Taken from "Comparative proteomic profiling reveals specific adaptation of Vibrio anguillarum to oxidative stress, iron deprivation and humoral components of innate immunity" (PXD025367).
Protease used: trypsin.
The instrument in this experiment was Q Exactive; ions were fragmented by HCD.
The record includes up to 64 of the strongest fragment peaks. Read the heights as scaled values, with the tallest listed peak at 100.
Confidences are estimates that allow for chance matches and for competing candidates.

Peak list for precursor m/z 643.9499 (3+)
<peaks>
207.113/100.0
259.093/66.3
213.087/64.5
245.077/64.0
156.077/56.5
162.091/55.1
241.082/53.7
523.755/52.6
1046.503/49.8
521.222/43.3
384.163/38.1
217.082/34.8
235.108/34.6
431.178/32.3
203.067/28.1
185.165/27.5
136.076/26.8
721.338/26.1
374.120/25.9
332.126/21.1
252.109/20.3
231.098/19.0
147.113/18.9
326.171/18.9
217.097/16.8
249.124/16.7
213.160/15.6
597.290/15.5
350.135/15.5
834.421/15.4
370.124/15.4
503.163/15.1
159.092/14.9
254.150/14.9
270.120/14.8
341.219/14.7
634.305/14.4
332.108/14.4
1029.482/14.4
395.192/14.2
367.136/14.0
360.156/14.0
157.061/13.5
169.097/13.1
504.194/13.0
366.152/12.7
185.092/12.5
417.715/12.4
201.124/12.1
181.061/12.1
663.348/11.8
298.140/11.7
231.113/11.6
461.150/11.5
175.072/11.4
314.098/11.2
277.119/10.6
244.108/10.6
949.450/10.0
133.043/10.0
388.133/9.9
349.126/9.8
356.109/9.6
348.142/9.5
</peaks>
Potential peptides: {"FSDEEEFPDLSLHNNH": 0.99}
Formula: C84H116N22O31
Monoisotopic mass: 1928.8177 Da
Intensity explained: 51%
Backbone bonds with an ion: 12 of 15
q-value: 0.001
Neutral mass: 1928.828 Da
Termini: one end was not made by the enzyme
Residues whose order the peaks leave open: F1-S2
Matched peaks:
<peaks>
207.113/100.0 a2
259.093/66.3 ?
213.087/64.5 ?
245.077/64.0 ?
156.077/56.5 y1
162.091/55.1 ?
241.082/53.7 ?
523.755/52.6 y9++
1046.503/49.8 y9
521.222/43.3 y4
384.163/38.1 y3
217.082/34.8 ?
235.108/34.6 b2
431.178/32.3 ?
203.067/28.1 ?
185.165/27.5 ?
136.076/26.8 ?
721.338/26.1 y6
374.120/25.9 internal-DEE
332.126/21.1 b3-H2O
252.109/20.3 y2-H2O
231.098/19.0 ?
147.113/18.9 ?
326.171/18.9 internal-PDL
217.097/16.8 b2-H2O
249.124/16.7 ?
213.160/15.6 ?
597.290/15.5 y10++
350.135/15.5 b3
834.421/15.4 y7
370.124/15.4 internal-EEE-H2O
503.163/15.1 internal-DEEE
159.092/14.9 ?
254.150/14.9 ?
270.120/14.8 y2
341.219/14.7 ?
634.305/14.4 y5
332.108/14.4 internal-SDE
1029.482/14.4 y9-NH3
395.192/14.2 ?
367.136/14.0 y3-NH3
360.156/14.0 internal-FPD
157.061/13.5 ?
169.097/13.1 ?
504.194/13.0 y4-NH3
366.152/12.7 y3-H2O
185.092/12.5 ?
417.715/12.4 y7++
201.124/12.1 ?
181.061/12.1 ?
663.348/11.8 internal-PDLSLH
298.140/11.7 ?
231.113/11.6 ?
461.150/11.5 internal-SDEE
175.072/11.4 ?
314.098/11.2 internal-SDE-H2O
277.119/10.6 ?
244.108/10.6 ?
949.450/10.0 y8
133.043/10.0 ?
388.133/9.9 internal-EEE
349.126/9.8 ?
356.109/9.6 internal-DEE-H2O
348.142/9.5 ?
</peaks>